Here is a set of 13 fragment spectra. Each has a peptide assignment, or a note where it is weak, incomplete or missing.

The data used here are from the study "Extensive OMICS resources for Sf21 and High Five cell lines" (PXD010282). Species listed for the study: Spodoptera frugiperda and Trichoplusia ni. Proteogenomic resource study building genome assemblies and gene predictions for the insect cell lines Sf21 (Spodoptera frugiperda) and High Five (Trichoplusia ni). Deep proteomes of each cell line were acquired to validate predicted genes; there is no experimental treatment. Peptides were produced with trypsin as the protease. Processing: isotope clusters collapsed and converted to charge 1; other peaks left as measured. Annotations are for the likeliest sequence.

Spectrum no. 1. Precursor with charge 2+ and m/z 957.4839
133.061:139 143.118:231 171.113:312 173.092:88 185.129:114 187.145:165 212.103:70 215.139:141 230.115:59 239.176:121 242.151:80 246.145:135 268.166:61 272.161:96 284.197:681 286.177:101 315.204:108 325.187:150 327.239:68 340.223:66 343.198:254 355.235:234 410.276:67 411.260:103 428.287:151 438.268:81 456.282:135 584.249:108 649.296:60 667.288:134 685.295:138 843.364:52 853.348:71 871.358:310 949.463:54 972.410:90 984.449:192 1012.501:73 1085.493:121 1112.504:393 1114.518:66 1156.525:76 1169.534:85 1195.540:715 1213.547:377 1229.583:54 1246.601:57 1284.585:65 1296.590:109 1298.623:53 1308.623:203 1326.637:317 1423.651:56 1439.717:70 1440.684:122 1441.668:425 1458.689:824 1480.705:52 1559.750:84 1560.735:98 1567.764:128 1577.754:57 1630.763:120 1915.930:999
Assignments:
y(1)+: 133.06
a(2)+: 143.12
b(2)+: 171.11
int(AT): 173.09
int(LA): 185.13
int(TL-CO): 187.15
int(QT-H2O): 212.10
int(TL): 215.14
int(QT): 230.12
int(LQ): 242.15
y(2)+: 246.15
int(LAT-H2O): 268.17
b(3)+: 284.20
int(LAT): 286.18
int(LQT-H2O): 325.19
a(4)+: 327.24
int(LQT): 343.20
b(4)+: 355.24
a(5)+: 428.29
b(5)-H2O+: 438.27
b(5)+: 456.28
int(PDFSH): 584.25
int(PDFSHT): 685.30
y(9)+: 1012.50
y(11)-NH3+: 1229.58
y(11)+: 1246.60
b(13)-H2O+: 1308.62
b(13)+: 1326.64
b(14)+: 1439.72
y(13)-H2O+: 1440.68
y(13)-NH3+: 1441.67
y(13)+: 1458.69
y(14)+: 1559.75
b(15)+: 1567.76
y(15)+: 1630.76
Proposed sequence: GILATPDFSHTGELQTLN
Estimated probability: 99%
Could also be: nothing close
Modified residues: none
Chemical formula: C84H132N22O29
Error: +0.1 ppm
Precursor neutral mass: 1912.953 Da
Specificity: one end was not made by the enzyme
Order taken from the database: G1-I2, P6-D7, F8-S9, H10-E13

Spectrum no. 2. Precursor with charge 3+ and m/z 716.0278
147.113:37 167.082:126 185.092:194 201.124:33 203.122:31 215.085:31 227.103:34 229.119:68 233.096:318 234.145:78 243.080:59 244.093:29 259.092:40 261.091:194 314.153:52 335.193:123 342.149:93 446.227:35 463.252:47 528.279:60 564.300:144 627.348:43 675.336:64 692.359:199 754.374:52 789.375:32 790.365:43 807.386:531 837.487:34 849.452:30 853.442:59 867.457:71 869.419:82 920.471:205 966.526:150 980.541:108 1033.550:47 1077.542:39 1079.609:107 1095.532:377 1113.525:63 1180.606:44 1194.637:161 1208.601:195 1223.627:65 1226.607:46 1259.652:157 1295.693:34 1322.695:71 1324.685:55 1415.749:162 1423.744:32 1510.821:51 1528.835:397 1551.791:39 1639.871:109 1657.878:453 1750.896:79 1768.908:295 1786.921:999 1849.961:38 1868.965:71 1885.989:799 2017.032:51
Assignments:
y(1)+: 147.11
int(VE-CO): 201.12
int(PE): 227.10
int(VE): 229.12
a(2)+: 233.10
y(2)+: 234.15
b(2)-H2O+: 243.08
int(N[+0.9840]Q): 244.09
int(EE): 259.09
b(2)+: 261.09
y(3)+: 335.19
b(3)-H2O+: 342.15
y(4)-NH3+: 446.23
y(4)+: 463.25
int(EELR): 528.28
y(5)+: 564.30
y(6)-NH3+: 675.34
y(6)+: 692.36
y(7)-H2O+: 789.38
y(7)-NH3+: 790.37
y(7)+: 807.39
b(7)-H2O+: 869.42
y(8)+: 920.47
y(9)+: 1033.55
b(9)+: 1113.53
b(10)-H2O+: 1208.60
b(10)+: 1226.61
y(11)+: 1259.65
y(12)+: 1415.75
y(13)-H2O+: 1510.82
y(13)+: 1528.84
y(14)-H2O+: 1639.87
y(14)+: 1657.88
y(15)-H2O+: 1768.91
y(15)+: 1786.92
y(16)-NH3+: 1868.97
y(16)+: 1885.99
y(17)+: 2017.03
Proposed sequence: EMVEELRPEIIN[+0.9840]QTQTSK
Estimated probability: 98%
Could also be: nothing close
Modified residues: deamidation on N12
Chemical formula: C90H152N24O34S
Error: -0.4 ppm
Species: Spodoptera frugiperda
Precursor neutral mass: 2145.062 Da
Order taken from the database: P8-E9

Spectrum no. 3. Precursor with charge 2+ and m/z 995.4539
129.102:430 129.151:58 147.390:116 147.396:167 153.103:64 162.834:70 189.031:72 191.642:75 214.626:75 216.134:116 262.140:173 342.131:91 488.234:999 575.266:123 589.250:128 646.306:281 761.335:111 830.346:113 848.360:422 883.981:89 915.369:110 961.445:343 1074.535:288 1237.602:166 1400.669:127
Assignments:
y(1)-H2O+: 129.10
b(2)+: 216.13
y(2)+: 262.14
int(PED): 342.13
y(4)+: 488.23
y(5)+: 575.27
b(5)+: 589.25
y(6)+: 646.31
y(7)+: 761.34
y(8)-H2O+: 830.35
y(8)+: 848.36
b(7)+: 915.37
y(9)+: 961.45
y(10)+: 1074.54
y(11)+: 1237.60
y(12)+: 1400.67
Proposed sequence: SKDEEYYLLSDASPEDK at M+1
Estimated probability: 99%
Could also be: nothing close
Modified residues: none
Chemical formula: C86H129N19O35
Species: Trichoplusia ni
Precursor neutral mass: 1988.893 Da (M+1 peak)
Order taken from the database: S1-K2, D3-E5, P14-E15, D16-K17

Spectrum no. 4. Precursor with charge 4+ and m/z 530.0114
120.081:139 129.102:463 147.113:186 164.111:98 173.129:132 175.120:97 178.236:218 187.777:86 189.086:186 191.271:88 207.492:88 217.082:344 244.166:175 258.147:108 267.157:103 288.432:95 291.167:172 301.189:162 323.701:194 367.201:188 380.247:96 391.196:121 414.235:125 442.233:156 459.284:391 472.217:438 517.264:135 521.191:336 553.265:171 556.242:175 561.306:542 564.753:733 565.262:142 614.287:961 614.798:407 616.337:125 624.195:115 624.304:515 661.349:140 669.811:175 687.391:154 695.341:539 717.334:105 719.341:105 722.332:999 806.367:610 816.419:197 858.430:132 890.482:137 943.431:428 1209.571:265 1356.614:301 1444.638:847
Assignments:
immonium F: 120.08
y(1)-H2O+: 129.10
y(1)+: 147.11
int(SE-CO): 189.09
int(SE): 217.08
y(3)+: 291.17
b(3)+: 391.20
int(KN[+0.9840]GL): 414.24
y(9)++: 472.22
y(11)-NH3++: 556.24
b(5)+: 561.31
y(11)++: 564.75
y(12)++: 614.29
y(13)-H2O++: 669.81
y(7)+: 719.34
y(14)++: 722.33
y(8)+: 806.37
y(9)+: 943.43
y(12)-H2O+: 1209.57
y(13)+: 1356.61
Proposed sequence: FKN[+0.9840]GLISEVGQHSNNAEGSK
Estimated probability: 90%
Could also be: nothing close
Modified residues: deamidation on N3
Chemical formula: C89H141N27O33
Error: -1.0 ppm
Species: Trichoplusia ni
Precursor neutral mass: 2116.016 Da
Order taken from the database: F1-N3, G4-L5, G10-Q11, N14-E17, G18-S19

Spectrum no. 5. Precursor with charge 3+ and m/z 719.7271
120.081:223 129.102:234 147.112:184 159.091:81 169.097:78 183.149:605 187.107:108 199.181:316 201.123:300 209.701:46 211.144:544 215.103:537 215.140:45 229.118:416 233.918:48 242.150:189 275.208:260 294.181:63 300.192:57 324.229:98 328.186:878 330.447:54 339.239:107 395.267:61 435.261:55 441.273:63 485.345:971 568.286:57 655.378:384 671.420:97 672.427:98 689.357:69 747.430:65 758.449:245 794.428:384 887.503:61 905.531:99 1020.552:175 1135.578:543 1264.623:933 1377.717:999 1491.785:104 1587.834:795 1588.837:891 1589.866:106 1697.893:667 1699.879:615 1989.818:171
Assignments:
immonium F: 120.08
y(1)-H2O+: 129.10
y(1)+: 147.11
immonium W: 159.09
int(PI-CO): 183.15
a(2)+: 187.11
int(DL-CO): 201.12
int(PI): 211.14
b(2)+: 215.10
int(DL): 229.12
int(IQ): 242.15
y(2)+: 275.21
a(3)+: 300.19
int(PII): 324.23
b(3)+: 328.19
int(PIK): 339.24
b(4)+: 441.27
y(4)+: 485.35
y(9)++: 568.29
y(5)+: 671.42
y(5)+ isotope: 672.43
y(11)++: 689.36
y(6)+: 758.45
y(13)++: 794.43
y(7)-H2O+: 887.50
y(7)+: 905.53
y(8)+: 1020.55
y(9)+: 1135.58
y(10)+: 1264.62
y(11)+: 1377.72
y(13)+: 1587.83
y(13)+ isotope: 1588.84
y(14)-H2O+: 1697.89
Proposed sequence: VDLIQPIIEDDFSWPIKK at M+1
Estimated probability: 99%
Could also be: nothing close
Modified residues: none
Chemical formula: C102H158N22O29
Species: Trichoplusia ni
Precursor neutral mass: 2156.159 Da (M+1 peak)
Order taken from the database: V1-D2, P6-I7, P15-I16

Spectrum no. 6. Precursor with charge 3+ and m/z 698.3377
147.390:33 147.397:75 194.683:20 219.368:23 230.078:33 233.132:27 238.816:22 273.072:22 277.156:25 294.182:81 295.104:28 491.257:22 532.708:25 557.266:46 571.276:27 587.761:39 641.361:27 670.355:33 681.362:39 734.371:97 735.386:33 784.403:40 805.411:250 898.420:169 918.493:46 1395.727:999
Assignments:
b(5)+: 557.27
b(10)++: 587.76
b(6)+: 670.36
y(7)+: 734.37
b(7)+: 784.40
y(8)+: 805.41
y(9)+: 918.49
Proposed sequence: GREVDINDQM[+15.9949]IAGSVNTEK at M+1
Estimated probability: 90%
Could also be: nothing close
Modified residues: oxidation on M10
Chemical formula: C84H142N26O34S
Species: Trichoplusia ni
Precursor neutral mass: 2091.991 Da (M+1 peak)
Order taken from the database: G1-D5, D8-M10, G13-K19

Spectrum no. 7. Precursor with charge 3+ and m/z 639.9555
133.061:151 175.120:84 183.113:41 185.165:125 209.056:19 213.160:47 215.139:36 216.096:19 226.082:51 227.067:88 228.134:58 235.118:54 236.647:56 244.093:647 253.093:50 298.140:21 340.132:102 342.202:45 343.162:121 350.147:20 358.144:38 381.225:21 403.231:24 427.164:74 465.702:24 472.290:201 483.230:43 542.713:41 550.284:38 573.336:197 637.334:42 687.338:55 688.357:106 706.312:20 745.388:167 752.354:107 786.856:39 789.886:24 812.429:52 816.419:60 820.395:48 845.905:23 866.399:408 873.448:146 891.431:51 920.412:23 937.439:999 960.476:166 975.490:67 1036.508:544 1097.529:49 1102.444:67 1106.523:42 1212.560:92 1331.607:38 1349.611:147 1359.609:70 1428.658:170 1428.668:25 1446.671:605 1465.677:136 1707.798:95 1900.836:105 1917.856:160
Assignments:
y(1)+: 175.12
int(SGA): 216.10
y(4)-NH3++: 228.13
y(4)++: 236.65
int(AGD): 244.09
b(3)-H2O+: 340.13
int(PHD): 350.15
b(3)+: 358.14
y(4)+: 472.29
b(10)-H2O++: 542.71
y(5)+: 573.34
y(6)+: 688.36
y(7)+: 745.39
y(8)+: 816.42
y(9)+: 873.45
y(10)+: 960.48
y(11)+: 1097.53
b(10)+: 1102.44
y(12)+: 1212.56
y(13)-H2O+: 1331.61
y(13)+: 1349.61
y(14)-H2O+: 1428.66
y(14)+: 1446.67
precursor+: 1917.86
Proposed sequence: C[+39.9949]TLNPHDHSGAGDTPISR
Estimated probability: 70%
Could also be: nothing close
Precursor neutral mass: 1916.845 Da

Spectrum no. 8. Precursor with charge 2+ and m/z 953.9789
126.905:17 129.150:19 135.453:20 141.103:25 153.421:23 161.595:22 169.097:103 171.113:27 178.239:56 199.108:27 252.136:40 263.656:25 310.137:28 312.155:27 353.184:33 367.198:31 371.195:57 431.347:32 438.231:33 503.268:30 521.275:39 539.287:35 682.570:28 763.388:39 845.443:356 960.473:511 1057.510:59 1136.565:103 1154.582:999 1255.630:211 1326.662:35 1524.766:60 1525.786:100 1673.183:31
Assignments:
int(PA-CO): 141.10
int(PA): 169.10
int(PT-CO): 171.11
int(PT): 199.11
int(PPN[+0.9840]): 310.14
b(3)+: 312.16
int(PAPT): 367.20
int(PAPTA): 438.23
y(8)+: 845.44
y(9)+: 960.47
y(10)+: 1057.51
y(11)-H2O+: 1136.57
y(11)+: 1154.58
y(12)+: 1255.63
y(13)+: 1326.66
y(15)+: 1524.77
Proposed sequence: DVPAPTATPPN[+0.9840]TATATQPR
Estimated probability: 90%
Could also be: nothing close
Modified residues: deamidation on N11
Chemical formula: C81H131N23O30
Error: +0.0 ppm
Precursor neutral mass: 1905.943 Da
Order taken from the database: D1-P3, P5-T6, T12-R19

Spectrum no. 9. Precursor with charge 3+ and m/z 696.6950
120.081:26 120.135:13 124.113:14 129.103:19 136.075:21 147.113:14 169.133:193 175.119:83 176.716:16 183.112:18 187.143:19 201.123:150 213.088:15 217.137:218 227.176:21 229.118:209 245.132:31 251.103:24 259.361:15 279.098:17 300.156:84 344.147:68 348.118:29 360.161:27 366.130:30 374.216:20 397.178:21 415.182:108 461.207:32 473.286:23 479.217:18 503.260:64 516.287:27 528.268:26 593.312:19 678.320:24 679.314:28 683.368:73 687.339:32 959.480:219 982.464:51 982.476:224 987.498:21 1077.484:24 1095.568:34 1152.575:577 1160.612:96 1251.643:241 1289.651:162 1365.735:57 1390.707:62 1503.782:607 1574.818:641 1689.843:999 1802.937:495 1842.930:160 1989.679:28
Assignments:
immonium Y: 136.08
y(1)+: 175.12
a(2)+: 217.14
b(2)+: 245.13
int(DYS-H2O): 348.12
b(3)+: 360.16
int(DYS): 366.13
y(3)+: 374.22
int(DYSL): 479.22
y(4)+: 503.26
y(8)+: 982.46
y(17)++: 987.50
y(9)+: 1095.57
y(10)+: 1152.58
y(11)+: 1251.64
y(16)+: 1842.93
Proposed sequence: IMDYSLLVGIHNLDEAQR at M+1
Estimated probability: 99%
Could also be: nothing close
Modified residues: none
Chemical formula: C91H147N25O29S
Precursor neutral mass: 2087.063 Da (M+1 peak)
Order taken from the database: Y4-L7, H11-D14, A16-Q17

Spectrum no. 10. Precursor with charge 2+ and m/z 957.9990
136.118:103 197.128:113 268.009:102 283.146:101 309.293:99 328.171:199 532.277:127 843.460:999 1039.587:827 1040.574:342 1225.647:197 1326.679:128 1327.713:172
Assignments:
b(2)-H2O+: 197.13
b(3)-H2O+: 328.17
y(5)+: 532.28
y(8)+: 843.46
y(10)+: 1039.59
y(12)+: 1225.65
y(13)+: 1326.68
Proposed sequence: ITMLETGEPVPTINSPSK at M+1
Estimated probability: 90%
Could also be: nothing close
Modified residues: none
Chemical formula: C83H140N20O29S
Species: Trichoplusia ni
Precursor neutral mass: 1913.983 Da (M+1 peak)
Order taken from the database: I1-E5, G7-E8, P9-V10, P11-I13, N14-K18

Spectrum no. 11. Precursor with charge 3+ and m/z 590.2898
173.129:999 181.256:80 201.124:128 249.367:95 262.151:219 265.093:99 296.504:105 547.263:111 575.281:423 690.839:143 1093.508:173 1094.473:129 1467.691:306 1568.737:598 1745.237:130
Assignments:
a(2)+: 173.13
b(2)+: 201.12
y(2)+: 262.15
y(10)++: 547.26
y(5)+: 575.28
y(13)++: 690.84
y(10)+: 1093.51
y(14)+: 1467.69
y(15)+: 1568.74
Proposed sequence: SLTSSSISTDSKPSESR
Estimated probability: 90%
Could also be: nothing close
Modified residues: none
Chemical formula: C70H121N21O32
Error: -0.6 ppm
Precursor neutral mass: 1767.848 Da
Specificity: one end was not made by the enzyme
Order taken from the database: S1-L2, S5-I7, S8-K12, P13-E15, S16-R17

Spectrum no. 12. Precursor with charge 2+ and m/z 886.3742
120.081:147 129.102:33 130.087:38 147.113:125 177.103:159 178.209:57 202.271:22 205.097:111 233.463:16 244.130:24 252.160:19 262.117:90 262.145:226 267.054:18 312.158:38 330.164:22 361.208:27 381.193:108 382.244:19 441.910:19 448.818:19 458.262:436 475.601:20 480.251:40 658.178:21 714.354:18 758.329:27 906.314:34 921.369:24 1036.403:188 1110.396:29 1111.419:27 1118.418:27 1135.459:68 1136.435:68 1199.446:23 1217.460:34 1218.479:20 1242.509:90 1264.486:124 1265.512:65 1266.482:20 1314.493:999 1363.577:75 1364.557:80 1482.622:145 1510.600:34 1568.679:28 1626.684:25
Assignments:
immonium F: 120.08
y(1)-H2O+: 129.10
y(1)-NH3+: 130.09
y(1)+: 147.11
a(2)+: 177.10
b(2)+: 205.10
y(2)-H2O+: 244.13
b(3)+: 262.12
y(2)+: 262.15
int(DPV): 312.16
y(3)+: 361.21
y(4)+: 458.26
b(8)+: 921.37
b(9)+: 1036.40
y(9)-NH3+: 1118.42
y(9)+: 1135.46
b(10)+: 1199.45
y(10)+: 1264.49
b(11)+: 1314.49
y(11)+: 1363.58
a(13)+: 1482.62
b(13)+: 1510.60
Proposed sequence: GFGFVEFDDYDPVDK and a sodium ion in place of a proton (+21.982 Da), position not fixed by the fragments
Estimated probability: 90%
Could also be: nothing close
Precursor neutral mass: 1770.734 Da

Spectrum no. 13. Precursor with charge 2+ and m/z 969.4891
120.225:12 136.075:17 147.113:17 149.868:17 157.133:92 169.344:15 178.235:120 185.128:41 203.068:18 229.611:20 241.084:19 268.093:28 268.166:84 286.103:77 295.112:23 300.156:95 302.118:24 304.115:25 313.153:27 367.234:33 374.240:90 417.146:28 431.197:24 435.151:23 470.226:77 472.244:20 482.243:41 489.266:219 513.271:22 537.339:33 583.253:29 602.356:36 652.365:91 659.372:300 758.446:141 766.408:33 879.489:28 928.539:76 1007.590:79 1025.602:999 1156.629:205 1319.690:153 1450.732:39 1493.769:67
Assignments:
immonium Y: 136.08
y(1)+: 147.11
a(2)+: 157.13
b(2)+: 185.13
int(DS): 203.07
int(PGI): 268.17
int(DST-H2O): 286.10
int(MY): 295.11
b(3)+: 300.16
int(DST): 304.12
int(PGIV): 367.23
y(3)+: 374.24
int(DSTM): 435.15
b(5)-H2O+: 470.23
y(4)-NH3+: 472.24
y(4)+: 489.27
int(PGIVGL): 537.34
y(5)+: 602.36
y(6)+: 659.37
y(7)+: 758.45
y(9)+: 928.54
y(10)+: 1025.60
y(11)+: 1156.63
y(12)+: 1319.69
y(13)+: 1450.73
Proposed sequence: AIDSTMYMPGIVGLN[+0.9840]NIK
Estimated probability: 95%
Could also be: nothing close
Modified residues: deamidation on N15
Chemical formula: C85H140N20O27S2
Error: -0.1 ppm
Precursor neutral mass: 1936.964 Da
Order taken from the database: A1-I2, S4-T5, G10-I11, N16-I17